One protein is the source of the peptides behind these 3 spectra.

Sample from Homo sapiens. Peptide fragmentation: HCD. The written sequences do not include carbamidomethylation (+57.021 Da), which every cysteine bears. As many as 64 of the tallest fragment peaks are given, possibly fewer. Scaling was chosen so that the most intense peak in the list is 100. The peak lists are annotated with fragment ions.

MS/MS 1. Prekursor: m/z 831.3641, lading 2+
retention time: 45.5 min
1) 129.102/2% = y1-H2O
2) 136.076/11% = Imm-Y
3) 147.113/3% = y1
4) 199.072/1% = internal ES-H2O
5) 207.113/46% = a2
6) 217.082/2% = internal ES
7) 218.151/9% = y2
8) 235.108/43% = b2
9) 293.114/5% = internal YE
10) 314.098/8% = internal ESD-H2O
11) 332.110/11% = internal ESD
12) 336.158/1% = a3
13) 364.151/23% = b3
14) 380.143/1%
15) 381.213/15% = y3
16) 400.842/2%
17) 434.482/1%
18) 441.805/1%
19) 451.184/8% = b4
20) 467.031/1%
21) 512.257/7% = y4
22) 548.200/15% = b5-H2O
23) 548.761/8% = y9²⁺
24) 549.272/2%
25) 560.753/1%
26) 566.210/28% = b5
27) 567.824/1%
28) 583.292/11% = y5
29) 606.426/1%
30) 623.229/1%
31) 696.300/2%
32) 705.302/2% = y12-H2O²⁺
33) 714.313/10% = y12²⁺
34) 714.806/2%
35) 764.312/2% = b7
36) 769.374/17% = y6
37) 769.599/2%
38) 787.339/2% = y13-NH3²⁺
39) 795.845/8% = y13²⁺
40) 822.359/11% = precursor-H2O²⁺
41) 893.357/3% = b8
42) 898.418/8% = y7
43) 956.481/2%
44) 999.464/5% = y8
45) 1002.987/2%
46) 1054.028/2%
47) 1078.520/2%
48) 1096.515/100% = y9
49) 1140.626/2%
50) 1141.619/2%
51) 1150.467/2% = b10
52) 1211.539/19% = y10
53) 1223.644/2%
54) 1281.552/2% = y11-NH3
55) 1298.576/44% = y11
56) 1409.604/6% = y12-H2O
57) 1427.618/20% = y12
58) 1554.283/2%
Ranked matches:
- AYESDPTEWAMYAK: 99%

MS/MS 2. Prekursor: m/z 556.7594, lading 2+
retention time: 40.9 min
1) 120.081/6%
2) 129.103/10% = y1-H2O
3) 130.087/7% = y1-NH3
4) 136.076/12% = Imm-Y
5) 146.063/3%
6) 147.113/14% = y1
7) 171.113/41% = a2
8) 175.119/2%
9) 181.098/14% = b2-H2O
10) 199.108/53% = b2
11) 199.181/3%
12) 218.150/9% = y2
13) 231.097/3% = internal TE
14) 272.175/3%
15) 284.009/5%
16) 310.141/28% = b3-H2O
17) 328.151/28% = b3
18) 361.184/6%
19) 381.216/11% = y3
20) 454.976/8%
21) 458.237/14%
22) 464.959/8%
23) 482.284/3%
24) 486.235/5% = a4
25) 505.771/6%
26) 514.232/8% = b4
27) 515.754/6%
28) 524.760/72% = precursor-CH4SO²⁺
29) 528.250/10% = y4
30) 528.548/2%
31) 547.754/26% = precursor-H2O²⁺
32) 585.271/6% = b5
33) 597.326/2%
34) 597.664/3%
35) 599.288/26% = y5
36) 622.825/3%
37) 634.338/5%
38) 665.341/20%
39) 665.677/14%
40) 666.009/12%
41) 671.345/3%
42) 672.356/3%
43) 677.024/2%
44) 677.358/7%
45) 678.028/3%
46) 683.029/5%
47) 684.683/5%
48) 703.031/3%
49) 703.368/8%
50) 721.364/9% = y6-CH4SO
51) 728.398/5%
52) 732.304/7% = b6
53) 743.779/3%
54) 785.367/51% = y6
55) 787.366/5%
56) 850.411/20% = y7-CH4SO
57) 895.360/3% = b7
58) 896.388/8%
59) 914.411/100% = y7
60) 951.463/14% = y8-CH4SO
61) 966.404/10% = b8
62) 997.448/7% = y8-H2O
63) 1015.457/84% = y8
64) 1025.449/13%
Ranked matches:
- PTEWAM(+15.99)YAK: 99%

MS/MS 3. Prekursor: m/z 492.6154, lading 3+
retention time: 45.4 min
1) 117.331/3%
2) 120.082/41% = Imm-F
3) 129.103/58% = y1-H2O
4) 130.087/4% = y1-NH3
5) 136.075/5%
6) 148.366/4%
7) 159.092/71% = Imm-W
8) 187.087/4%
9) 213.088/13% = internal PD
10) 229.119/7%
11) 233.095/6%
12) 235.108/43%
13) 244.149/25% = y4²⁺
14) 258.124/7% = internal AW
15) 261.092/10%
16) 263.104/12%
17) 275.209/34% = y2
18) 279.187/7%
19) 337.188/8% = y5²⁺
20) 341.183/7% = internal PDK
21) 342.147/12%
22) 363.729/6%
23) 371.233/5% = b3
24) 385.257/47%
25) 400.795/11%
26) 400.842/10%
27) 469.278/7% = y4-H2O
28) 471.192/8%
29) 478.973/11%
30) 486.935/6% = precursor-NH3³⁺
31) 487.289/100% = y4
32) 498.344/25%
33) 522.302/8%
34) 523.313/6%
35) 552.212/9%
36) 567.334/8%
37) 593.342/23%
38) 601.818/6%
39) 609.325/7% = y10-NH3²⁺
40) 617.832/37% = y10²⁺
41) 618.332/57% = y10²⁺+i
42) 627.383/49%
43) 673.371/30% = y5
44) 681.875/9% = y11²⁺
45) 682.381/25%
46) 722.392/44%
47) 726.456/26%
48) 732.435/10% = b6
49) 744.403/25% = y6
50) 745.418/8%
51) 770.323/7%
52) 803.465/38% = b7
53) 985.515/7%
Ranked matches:
- LKETLFAWPDKK: 99%

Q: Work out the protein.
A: Cysteine dioxygenase type 1 (CDO1, Q16878).

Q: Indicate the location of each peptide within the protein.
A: AYESDPTEWAMYAK (39-52), PTEWAMYAK (44-52), LKETLFAWPDKK (102-113).

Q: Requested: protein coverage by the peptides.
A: 13% (26 of 200 residues).